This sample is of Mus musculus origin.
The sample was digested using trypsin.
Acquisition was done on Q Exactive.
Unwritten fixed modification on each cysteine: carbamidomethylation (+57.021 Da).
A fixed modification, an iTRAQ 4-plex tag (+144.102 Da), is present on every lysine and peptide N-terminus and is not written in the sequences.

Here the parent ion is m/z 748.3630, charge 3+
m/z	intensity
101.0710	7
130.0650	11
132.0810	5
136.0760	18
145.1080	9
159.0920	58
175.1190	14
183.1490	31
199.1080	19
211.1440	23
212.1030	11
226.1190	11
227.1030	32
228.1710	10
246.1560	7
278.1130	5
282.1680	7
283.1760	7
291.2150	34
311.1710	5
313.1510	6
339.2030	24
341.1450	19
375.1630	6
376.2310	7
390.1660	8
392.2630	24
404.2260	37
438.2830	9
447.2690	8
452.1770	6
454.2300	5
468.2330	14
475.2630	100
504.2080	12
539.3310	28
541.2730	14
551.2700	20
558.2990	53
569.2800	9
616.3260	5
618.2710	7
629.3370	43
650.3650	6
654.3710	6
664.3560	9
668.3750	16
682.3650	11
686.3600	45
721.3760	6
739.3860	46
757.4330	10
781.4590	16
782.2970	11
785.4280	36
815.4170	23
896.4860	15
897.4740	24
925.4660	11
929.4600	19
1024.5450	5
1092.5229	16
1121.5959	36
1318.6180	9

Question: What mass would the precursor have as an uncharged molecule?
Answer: By the relation M = (m/z − 1.00728) × 3, M is 2242.067 Da.

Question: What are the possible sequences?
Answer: HGETLGWPEYNWAPNTAR, 99%

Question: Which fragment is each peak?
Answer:
- 175.1190: y1
- 246.1560: y2
- 558.2990: y5
- 629.3370: y6
- 815.4170: y7
- 929.4600: y8
- 1092.5229: y9
- 1318.6180: y11
- 282.1680: b1
- 468.2330: b3
- 569.2800: b4
- 682.3650: b5
- 739.3860: b6
- 925.4660: b7
- 541.2730: y5-17
- 551.2700: b4-18
- 664.3560: b5-18
- 721.3760: b6-18
- 454.2300: b7-18(2+)
- 654.3710: a5
- 897.4740: a7
- 313.1510: internal PNT
- 390.1660: internal PEY
- 504.2080: internal PEYN
- 136.0760: Y immonium
- 159.0920: W immonium
- 145.1080: intact tag

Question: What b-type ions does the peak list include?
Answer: b1, b3, b4, b5, b6 and b7.

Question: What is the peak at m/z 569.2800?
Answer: The peak at m/z 569.2800 is b4: the first 4 residues (HGET), charge 1+.

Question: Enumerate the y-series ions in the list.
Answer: y1, y2, y5, y6, y7, y8, y9 and y11.